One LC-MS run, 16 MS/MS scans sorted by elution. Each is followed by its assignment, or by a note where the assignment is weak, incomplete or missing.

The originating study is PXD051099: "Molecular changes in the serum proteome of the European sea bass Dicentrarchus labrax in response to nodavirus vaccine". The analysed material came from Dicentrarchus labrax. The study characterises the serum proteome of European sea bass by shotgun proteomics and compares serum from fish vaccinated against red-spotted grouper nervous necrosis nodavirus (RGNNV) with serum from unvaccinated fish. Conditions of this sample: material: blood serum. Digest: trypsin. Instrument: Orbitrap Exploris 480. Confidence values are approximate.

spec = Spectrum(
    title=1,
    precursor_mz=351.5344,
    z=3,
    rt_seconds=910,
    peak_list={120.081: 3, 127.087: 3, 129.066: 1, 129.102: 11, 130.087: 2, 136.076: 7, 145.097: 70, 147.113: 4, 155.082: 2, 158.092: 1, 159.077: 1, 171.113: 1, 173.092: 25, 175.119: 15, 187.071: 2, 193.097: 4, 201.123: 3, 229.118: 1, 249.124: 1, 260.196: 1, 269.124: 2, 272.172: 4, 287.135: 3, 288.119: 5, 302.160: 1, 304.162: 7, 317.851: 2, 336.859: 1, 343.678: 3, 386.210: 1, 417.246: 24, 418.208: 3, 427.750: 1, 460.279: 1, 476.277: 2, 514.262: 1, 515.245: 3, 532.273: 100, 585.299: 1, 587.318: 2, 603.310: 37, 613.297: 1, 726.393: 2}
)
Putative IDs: {"TPKYYKPR": 0.90}
Matched intensity: 10%
Organism: Dicentrarchus labrax
Ion assignments:
175.119	y1
136.076	immonium Y
272.172	y2
726.393	y5
317.851	y7^3
476.277	y7^2
427.750	y6^2
158.092	y1-NH3
171.113	a2

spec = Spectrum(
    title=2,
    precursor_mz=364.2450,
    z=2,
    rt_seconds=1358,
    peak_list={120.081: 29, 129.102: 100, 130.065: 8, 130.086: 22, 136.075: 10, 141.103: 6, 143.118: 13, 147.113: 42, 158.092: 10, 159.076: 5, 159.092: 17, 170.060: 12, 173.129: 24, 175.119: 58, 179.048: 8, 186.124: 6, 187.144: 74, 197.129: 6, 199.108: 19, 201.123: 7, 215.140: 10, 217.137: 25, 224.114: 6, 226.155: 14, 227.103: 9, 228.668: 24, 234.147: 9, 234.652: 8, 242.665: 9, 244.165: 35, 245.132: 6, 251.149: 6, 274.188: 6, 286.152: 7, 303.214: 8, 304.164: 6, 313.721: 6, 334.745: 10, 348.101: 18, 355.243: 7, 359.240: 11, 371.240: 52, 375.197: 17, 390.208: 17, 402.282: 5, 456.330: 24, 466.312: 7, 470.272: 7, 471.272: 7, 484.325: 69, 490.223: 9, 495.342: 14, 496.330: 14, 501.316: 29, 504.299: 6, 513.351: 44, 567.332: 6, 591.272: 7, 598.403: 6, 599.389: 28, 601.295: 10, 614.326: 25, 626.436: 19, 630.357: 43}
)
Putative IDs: {"KGKGLPK": 0.98}
Matched intensity: 35%
Organism: Dicentrarchus labrax
Ion assignments:
129.102	y1-H2O
484.325	b5
371.240	b4
147.113	y1
244.165	y2
599.389	y6
456.330	a5
130.086	y1-NH3
226.155	y2-H2O
242.665	b5^2
466.312	b5-H2O
355.243	parent-H2O^2
186.124	b2

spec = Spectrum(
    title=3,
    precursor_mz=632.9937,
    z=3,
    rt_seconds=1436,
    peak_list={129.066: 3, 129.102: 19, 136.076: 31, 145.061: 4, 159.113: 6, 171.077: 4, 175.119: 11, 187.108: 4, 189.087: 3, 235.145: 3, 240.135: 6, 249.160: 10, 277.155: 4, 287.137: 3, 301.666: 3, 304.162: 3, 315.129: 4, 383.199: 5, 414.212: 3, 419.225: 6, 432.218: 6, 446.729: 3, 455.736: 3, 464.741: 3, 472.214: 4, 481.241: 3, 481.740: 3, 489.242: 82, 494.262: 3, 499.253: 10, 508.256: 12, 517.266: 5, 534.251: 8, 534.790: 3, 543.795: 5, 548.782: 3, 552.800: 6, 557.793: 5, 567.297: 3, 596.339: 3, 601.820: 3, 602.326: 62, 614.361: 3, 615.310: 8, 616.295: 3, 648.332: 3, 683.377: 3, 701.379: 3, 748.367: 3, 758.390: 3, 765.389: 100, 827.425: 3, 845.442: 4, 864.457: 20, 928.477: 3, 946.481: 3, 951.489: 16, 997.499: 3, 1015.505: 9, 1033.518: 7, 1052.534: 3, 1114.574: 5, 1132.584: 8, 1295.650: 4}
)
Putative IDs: {"EKKEVSGSTSVYLGQER": 0.99}
Matched intensity: 82%
Organism: Dicentrarchus labrax
Ion assignments:
765.389	y6
489.242	y4
602.326	y5
136.076	immonium Y
864.457	y7
951.489	y8
508.256	b10-H2O^2
175.119	y1
249.160	YL-CO internal
1015.505	b10-H2O
1132.584	b11
1033.518	b10
240.135	b2-H2O
159.113	VS-CO internal
432.218	y3
383.199	y6^2
557.793	b11-H2O^2
1114.574	b11-H2O
517.266	b10^2
845.442	b8
315.129	GQE internal
145.061	SG internal
277.155	YL internal
171.077	ST-H2O internal
1295.650	b12
187.108	VS internal
472.214	y4-NH3
596.339	b5-H2O
748.367	y6-NH3
648.332	b12^2
827.425	b8-H2O
301.666	y5^2
701.379	b6
464.741	b9-H2O^2
414.212	y3-H2O
946.481	b9
304.162	y2
928.477	b9-H2O
683.377	b6-H2O
1052.534	y9
287.137	y2-NH3
189.087	ST internal

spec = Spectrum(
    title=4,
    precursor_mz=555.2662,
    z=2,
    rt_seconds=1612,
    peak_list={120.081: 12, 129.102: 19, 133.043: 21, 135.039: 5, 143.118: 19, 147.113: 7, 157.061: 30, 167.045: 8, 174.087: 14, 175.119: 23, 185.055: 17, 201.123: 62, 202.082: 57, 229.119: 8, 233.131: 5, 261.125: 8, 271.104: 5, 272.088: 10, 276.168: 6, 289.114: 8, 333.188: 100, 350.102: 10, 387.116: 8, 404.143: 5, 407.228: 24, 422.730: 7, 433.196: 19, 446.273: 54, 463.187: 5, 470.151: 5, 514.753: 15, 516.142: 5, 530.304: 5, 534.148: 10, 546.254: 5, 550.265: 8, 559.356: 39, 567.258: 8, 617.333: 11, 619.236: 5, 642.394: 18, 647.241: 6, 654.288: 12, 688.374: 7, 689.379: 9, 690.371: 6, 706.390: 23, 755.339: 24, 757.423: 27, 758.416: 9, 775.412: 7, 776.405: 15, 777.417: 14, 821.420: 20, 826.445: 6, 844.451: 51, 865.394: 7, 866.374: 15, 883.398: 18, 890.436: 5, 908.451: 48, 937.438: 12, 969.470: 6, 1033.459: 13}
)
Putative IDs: {"SNSDM(ox)LIGTR": 0.99}
Matched intensity: 55%
Organism: Dicentrarchus labrax
Ion assignments:
333.188	y3
202.082	b2
446.273	y4
844.451	y8-CH4SO
908.451	y8
559.356	y5
757.423	y7-CH4SO
706.390	y6
175.119	y1
821.420	y7
642.394	y6-CH4SO
185.055	b2-NH3
174.087	a2
272.088	b3-NH3
350.102	SDM(ox) internal
534.148	b5-NH3
387.116	b4-NH3
261.125	M(ox)L internal
289.114	b3
688.374	y6-H2O
276.168	y2
233.131	M(ox)L-CO internal
271.104	b3-H2O
463.187	SDM(ox)L internal
890.436	y8-H2O
404.143	b4

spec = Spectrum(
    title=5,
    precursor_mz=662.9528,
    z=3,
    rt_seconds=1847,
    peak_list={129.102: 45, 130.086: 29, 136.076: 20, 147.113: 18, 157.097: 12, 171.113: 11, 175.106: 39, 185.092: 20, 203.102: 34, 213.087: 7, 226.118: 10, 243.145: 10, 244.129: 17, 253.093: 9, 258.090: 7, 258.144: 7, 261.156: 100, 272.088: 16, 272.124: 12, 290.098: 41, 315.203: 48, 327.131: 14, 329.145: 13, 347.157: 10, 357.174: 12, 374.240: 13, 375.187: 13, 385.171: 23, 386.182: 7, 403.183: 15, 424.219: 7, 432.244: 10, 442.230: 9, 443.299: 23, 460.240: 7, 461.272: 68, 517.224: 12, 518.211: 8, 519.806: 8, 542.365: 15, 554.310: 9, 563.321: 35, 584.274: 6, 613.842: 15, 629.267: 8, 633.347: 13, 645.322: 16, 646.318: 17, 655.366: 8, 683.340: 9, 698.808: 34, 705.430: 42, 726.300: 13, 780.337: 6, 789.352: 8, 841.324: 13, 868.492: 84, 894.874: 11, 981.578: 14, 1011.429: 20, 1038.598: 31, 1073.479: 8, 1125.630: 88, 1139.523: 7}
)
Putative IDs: {"TPDNYPC(cam)KGLDNNYC(cam)R": 0.90}
Matched intensity: 12%
Organism: Dicentrarchus labrax
Ion assignments:
698.808	y11^2
136.076	immonium Y
1011.429	y8
726.300	y5
841.324	y6
517.224	b9^2
894.874	y14^2
171.113	a2
629.267	y15^3
1139.523	y9
780.337	y12^2

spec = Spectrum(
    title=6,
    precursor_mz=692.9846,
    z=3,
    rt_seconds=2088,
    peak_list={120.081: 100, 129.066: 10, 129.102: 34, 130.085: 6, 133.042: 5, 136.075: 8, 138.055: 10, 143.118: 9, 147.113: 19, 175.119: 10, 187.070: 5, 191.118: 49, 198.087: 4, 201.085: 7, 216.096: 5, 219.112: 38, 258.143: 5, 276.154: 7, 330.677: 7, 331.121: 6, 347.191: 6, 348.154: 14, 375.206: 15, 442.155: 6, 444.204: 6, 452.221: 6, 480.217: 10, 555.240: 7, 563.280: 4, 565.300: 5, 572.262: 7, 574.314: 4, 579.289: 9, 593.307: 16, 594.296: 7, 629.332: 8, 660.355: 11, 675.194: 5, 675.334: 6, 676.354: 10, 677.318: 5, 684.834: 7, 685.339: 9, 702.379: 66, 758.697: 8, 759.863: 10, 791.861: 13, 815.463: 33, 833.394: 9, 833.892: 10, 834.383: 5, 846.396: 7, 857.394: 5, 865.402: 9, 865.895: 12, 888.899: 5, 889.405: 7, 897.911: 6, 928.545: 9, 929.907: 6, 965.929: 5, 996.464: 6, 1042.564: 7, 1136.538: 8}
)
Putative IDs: {"FAEFGNQM(ox)TEM(ox)GKNLAEK": 0.90}
Matched intensity: 45%
Organism: Dicentrarchus labrax
Ion assignments:
120.081	immonium F
191.118	a2
219.112	b2
129.102	y1-H2O
147.113	y1
348.154	b3
791.861	y14^2
833.892	y15-CH4SO^2 isotope
759.863	y14-CH4SO^2
865.402	y15^2
833.394	y15-CH4SO^2
276.154	y2
130.085	y1-NH3
347.191	y3
897.911	y16-CH4SO^2
929.907	y16^2
258.143	y2-H2O
965.929	b17^2
574.314	y5

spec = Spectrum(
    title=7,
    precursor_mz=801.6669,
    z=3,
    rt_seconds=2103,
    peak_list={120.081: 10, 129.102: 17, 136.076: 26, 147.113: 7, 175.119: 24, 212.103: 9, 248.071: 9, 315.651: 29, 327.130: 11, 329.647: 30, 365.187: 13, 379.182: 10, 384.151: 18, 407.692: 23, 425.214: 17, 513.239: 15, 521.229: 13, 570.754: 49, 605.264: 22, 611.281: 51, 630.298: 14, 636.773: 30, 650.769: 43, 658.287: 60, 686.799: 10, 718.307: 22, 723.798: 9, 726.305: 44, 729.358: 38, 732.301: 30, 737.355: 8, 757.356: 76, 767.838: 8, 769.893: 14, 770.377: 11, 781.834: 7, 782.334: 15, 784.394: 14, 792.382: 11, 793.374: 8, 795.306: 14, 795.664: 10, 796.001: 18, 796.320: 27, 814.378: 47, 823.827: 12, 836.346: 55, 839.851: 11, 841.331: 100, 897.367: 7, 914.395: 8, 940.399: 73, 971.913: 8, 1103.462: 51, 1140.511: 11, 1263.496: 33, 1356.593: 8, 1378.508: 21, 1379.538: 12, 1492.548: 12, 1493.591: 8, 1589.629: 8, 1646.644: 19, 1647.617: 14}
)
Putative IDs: {"GRFC(cam)HVGPNDC(cam)YVDDGESYR": 0.99}
Matched intensity: 68%
Ion assignments:
841.331	y7
757.356	b6
940.399	y8
658.287	b5
611.281	y5
1103.462	y9
570.754	b10^2
814.378	b7
726.305	y6
650.769	b11^2
729.358	a6
1263.496	y10
329.647	b5^2
732.301	b12^2
136.076	immonium Y
175.119	y1
407.692	b7^2
1646.644	y14
384.151	GPND internal
796.001	parent-H2O^3 isotope
425.214	y3
513.239	b9^2
795.306	y13^2
521.229	b4
823.827	y14^2
327.130	PND internal
120.081	immonium F
795.664	parent-H2O^3
379.182	b6^2
212.103	PN internal
1589.629	y13
781.834	b13^2

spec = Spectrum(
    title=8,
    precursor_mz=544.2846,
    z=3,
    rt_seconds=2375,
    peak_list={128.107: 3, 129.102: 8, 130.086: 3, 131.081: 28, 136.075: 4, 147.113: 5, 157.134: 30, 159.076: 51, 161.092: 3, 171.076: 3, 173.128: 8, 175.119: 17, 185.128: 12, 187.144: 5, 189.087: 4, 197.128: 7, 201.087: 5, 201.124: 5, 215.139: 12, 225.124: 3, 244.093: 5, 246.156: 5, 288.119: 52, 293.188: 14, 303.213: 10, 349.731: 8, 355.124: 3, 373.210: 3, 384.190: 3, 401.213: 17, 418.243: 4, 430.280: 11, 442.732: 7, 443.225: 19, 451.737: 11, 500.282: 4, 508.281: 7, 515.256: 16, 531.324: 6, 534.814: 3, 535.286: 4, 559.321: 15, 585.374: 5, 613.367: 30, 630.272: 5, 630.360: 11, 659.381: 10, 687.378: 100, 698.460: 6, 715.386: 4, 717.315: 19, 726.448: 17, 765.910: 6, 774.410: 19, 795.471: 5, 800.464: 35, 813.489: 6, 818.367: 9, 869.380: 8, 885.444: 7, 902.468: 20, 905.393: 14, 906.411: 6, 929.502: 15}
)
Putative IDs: {"TLRELISTSDNPER": 0.99}
Matched intensity: 23%
Organism: Dicentrarchus labrax
Ion assignments:
613.367	b5
717.315	y6
401.213	y3
726.448	b6
175.119	y1
515.256	y4
905.393	y8
215.139	b2
818.367	y7
197.128	b2-H2O
585.374	a5
187.144	a2
795.471	b7-H2O
500.282	b4
384.190	y3-NH3
Probable second peptide in the scan: SAEIGAEALAR, charge 2, m/z 544.29; its peaks: b2 159.076, y2 246.156, b3 288.119, y5 559.321, y6 630.360, y7 687.378, y8 800.464, y9 929.502

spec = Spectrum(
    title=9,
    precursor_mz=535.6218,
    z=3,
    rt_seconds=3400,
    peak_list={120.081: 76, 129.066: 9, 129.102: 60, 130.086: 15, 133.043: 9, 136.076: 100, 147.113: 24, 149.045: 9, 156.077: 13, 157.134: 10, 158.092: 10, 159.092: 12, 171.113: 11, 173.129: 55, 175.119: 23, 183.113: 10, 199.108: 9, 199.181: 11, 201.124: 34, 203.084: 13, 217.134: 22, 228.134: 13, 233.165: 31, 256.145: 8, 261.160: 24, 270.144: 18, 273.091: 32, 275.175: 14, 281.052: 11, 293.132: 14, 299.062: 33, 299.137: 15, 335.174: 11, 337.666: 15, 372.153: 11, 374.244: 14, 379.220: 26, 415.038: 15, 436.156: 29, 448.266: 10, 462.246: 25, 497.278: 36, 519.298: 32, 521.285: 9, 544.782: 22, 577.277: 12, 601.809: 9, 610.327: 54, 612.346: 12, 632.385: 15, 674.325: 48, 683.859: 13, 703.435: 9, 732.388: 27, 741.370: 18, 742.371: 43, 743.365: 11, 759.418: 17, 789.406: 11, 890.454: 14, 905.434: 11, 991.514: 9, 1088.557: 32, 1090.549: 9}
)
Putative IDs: {"LSLKC(cam)DANALALGMK": 0.90}
Matched intensity: 20%
Organism: Dicentrarchus labrax
Ion assignments:
129.102	y1-H2O
173.129	a2
201.124	b2
519.298	y5
147.113	y1
632.385	y6
130.086	y1-NH3
335.174	y3
183.113	b2-H2O
448.266	y4
133.043	immonium C(cam)
Probable second peptide in the scan: LSSLNPTMFTHNLK, charge 3, m/z 534.95; its peaks: y5 612.346, y6 759.418, y7 890.454, y9 1088.557

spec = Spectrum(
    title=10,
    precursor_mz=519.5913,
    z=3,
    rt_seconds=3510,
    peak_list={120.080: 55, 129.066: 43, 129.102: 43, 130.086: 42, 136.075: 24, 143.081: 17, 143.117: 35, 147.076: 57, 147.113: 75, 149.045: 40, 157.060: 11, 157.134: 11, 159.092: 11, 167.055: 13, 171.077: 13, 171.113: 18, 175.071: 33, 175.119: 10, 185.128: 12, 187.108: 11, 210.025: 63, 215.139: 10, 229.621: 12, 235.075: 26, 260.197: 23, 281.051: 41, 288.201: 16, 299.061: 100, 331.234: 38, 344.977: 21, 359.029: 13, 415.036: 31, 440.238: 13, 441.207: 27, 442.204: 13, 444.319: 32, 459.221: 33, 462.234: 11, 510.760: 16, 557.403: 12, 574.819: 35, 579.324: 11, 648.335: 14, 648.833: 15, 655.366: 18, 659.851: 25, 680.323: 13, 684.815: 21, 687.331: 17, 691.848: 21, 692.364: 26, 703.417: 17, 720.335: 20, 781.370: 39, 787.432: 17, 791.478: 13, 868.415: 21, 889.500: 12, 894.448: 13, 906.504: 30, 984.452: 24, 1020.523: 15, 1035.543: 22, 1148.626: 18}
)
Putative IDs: {"SSSM(ox)LEDVLRFEK": 0.99}
Matched intensity: 32%
Ion assignments:
147.113	y1
147.076	a2
120.080	immonium F
129.102	y1-H2O
130.086	y1-NH3
574.819	y9^2
175.071	b2
906.504	y7
659.851	y11-CH4SO^2
1035.543	y8
691.848	y11^2
1148.626	y9
648.833	y10^2 isotope
648.335	y10^2
791.478	y6
157.060	b2-H2O
579.324	y4

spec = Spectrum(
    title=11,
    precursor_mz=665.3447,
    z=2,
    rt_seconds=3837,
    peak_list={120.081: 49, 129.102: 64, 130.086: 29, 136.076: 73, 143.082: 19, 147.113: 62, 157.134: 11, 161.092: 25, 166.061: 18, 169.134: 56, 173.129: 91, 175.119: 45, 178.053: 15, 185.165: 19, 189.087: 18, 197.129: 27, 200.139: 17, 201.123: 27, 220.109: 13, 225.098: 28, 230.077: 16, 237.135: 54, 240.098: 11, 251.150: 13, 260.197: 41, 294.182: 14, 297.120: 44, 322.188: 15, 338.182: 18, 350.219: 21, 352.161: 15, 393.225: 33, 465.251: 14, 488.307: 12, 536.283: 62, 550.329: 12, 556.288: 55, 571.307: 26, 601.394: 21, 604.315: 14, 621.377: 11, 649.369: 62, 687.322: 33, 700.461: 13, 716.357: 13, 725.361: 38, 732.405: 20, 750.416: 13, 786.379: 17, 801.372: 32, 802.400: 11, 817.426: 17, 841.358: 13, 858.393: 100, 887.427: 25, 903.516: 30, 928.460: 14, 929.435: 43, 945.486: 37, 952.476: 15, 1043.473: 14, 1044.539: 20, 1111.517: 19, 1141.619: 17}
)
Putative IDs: {"STPVQNVYFFK": 0.99}
Matched intensity: 25%
Organism: Dicentrarchus labrax
Ion assignments:
136.076	immonium Y
129.102	y1-H2O
147.113	y1
120.081	immonium F
945.486	y7
130.086	y1-NH3
571.307	y9^2
161.092	a2
189.087	b2
1141.619	y9
817.426	y6
294.182	y2
604.315	y4
928.460	y7-NH3
Probable second peptide in the scan: VHLDAITSDNAGNMYAFR, charge 3, m/z 665.65; its peaks: y1 175.119, b2 237.135, y2 322.188, b3 350.219, y3 393.225, b5 536.283, y4 556.288, b6 649.369, b7 750.416, y6 801.372, y7 858.393, y8 929.435, b9 952.476, y9 1043.473

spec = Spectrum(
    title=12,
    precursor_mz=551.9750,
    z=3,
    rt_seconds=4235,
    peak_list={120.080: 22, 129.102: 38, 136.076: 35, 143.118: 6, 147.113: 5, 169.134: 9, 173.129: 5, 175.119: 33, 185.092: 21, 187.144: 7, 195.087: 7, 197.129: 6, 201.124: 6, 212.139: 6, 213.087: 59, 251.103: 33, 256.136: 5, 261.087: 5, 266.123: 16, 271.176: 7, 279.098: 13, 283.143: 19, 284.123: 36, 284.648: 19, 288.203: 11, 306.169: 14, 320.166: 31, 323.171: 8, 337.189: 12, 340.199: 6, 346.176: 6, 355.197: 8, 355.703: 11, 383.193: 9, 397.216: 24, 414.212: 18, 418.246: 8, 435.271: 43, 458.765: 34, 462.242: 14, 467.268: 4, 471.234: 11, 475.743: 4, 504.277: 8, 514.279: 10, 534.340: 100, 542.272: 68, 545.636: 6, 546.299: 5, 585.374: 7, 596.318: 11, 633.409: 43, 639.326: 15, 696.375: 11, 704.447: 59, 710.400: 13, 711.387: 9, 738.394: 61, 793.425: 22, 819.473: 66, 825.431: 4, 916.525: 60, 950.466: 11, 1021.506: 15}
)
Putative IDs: {"YLHGAPVPDAVVFLR": 0.99}
Matched intensity: 73%
Ion assignments:
534.340	y4
542.272	b5
819.473	y7
738.394	b7
916.525	y8
213.087	PD internal
704.447	y6
435.271	y3
633.409	y5
284.123	PDA internal
136.076	immonium Y
458.765	y8^2
175.119	y1
320.166	b6^2
120.080	immonium F
185.092	PD-CO internal
414.212	b3
266.123	HGA internal
639.326	b6
1021.506	b10
710.400	a7
950.466	b9
288.203	y2
471.234	b4
514.279	a5
383.193	VPDA internal
169.134	PV-CO internal
418.246	y3-NH3
195.087	HG internal
271.176	y2-NH3
197.129	PV internal
546.299	parent-NH3^3
475.743	b9^2

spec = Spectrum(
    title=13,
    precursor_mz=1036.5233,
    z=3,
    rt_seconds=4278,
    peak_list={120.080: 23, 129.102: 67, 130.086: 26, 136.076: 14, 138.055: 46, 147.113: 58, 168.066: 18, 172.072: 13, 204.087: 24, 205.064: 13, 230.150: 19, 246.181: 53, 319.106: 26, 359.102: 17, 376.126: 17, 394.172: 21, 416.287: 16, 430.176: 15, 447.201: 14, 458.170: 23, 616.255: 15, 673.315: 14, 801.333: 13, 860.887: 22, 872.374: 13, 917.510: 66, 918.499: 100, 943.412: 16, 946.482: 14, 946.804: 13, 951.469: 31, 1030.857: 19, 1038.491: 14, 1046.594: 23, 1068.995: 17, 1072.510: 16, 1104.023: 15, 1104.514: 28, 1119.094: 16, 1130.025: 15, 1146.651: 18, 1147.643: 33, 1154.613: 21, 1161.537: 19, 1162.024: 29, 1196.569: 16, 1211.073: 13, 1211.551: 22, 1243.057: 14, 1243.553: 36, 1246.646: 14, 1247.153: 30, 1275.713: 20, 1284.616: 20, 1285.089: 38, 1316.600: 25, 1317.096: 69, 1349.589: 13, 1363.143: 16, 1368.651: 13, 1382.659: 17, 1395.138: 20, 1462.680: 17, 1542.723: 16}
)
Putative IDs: {"VGDSEQGQAAKDYIEELQTKPEFQAVVK": 0.90}
Matched intensity: 32%
Organism: Dicentrarchus labrax
Ion assignments:
129.102	a2
917.510	y8
147.113	y1
246.181	y2
1247.153	y22^2 isotope
130.086	y1-NH3
120.080	immonium F
860.887	b16^2
1146.651	y10
1462.680	b14
943.412	b10
416.287	y4
616.255	b6
136.076	immonium Y
1246.646	y22^2
872.374	b9
1349.589	b13
801.333	b8

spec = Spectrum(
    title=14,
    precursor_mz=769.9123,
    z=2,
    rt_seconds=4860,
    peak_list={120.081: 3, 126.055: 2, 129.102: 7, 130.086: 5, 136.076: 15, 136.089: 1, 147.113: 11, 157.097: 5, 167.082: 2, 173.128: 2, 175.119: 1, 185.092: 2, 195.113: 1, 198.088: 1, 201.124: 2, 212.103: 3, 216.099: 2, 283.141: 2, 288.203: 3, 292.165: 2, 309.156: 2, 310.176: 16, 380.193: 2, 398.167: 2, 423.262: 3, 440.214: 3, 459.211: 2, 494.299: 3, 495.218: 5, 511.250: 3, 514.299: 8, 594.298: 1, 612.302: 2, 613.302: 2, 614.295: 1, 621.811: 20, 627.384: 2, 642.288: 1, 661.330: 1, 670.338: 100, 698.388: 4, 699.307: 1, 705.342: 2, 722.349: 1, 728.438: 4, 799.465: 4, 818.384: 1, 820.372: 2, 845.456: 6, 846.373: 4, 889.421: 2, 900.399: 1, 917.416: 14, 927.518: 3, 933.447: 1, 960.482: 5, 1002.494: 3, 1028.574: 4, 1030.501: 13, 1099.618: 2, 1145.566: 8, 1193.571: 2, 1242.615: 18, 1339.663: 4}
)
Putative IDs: {"(pyro)-QLSQATQATLPELR": 0.90}
Matched intensity: 11%
Organism: Dicentrarchus labrax
Ion assignments:
514.299	y4
799.465	y7
1028.574	y9
728.438	y6
511.250	b5
927.518	y8
288.203	y2
440.214	b4
627.384	y5
612.302	b6
1099.618	y10
175.119	y1
722.349	b7-H2O
Probable second peptide in the scan: LSPPNADFGFALYK, charge 2, m/z 770.40; its peaks: y1 147.113, b2 201.124, y2 310.176, y3 423.262, y4 494.299, y6 698.388, y7 845.456, y8 960.482, y10 1145.566, y11 1242.615, y12 1339.663

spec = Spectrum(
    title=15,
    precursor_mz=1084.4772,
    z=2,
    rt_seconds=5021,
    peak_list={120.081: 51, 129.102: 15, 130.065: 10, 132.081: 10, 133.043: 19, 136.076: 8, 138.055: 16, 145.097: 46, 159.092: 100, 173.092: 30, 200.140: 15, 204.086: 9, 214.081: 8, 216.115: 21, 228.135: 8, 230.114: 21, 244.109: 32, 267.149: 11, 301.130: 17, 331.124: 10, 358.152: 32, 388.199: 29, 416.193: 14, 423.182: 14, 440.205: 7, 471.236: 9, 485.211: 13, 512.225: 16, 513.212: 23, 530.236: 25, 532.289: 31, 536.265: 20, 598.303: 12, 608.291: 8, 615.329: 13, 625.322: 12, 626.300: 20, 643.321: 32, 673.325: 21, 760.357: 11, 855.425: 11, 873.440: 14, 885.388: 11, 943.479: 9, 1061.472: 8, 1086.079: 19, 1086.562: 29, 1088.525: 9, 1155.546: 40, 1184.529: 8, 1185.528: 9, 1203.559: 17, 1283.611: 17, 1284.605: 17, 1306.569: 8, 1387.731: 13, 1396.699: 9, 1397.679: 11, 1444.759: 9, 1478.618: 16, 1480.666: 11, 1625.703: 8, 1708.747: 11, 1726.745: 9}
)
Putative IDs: {"DSQMYM(ox)IQPDTFYPPYR": 0.65, "DSQM(ox)YMIQPDTFYPPYR": 0.25}
These differ only in where the modification sits.
Organism: Dicentrarchus labrax
Ion assignments under the best match:
120.081	immonium F
1155.546	y9
532.289	y4
1284.605	y10 isotope
1283.611	y10
331.124	b3
1396.699	y11
943.479	y7
136.076	immonium Y

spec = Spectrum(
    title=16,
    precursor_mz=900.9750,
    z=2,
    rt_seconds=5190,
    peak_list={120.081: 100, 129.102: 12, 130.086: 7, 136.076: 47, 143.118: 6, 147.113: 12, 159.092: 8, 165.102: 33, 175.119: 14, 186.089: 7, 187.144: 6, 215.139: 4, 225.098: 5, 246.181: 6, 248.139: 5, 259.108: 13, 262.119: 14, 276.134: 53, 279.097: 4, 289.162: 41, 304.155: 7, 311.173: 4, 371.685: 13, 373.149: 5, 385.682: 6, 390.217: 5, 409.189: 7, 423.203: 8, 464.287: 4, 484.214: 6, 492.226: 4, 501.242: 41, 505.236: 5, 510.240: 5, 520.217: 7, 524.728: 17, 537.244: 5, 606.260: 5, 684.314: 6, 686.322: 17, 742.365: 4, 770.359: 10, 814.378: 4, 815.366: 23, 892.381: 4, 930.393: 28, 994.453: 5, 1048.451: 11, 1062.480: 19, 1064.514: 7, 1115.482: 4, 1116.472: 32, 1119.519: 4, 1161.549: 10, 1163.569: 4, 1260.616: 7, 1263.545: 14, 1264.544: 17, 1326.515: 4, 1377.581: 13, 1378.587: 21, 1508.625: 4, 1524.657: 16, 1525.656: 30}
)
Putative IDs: {"GIVSALVVPVMEEESNK": 0.90}
Matched intensity: 8%
Organism: Dicentrarchus labrax
Ion assignments:
1062.480	y9
129.102	y1-H2O
147.113	y1
1161.549	y10
130.086	y1-NH3
1260.616	y11
143.118	a2
Probable second peptide in the scan: FQFNFWDEGQPDNR, charge 2, m/z 900.39; its peaks: y1 175.119, b2 276.134, y2 289.162, b3 423.203, y4 501.242, b4 537.244, b5 684.314, y6 686.322, y7 815.366, y8 930.393, y9 1116.472, y10 1263.545, y11 1377.581, y12 1524.657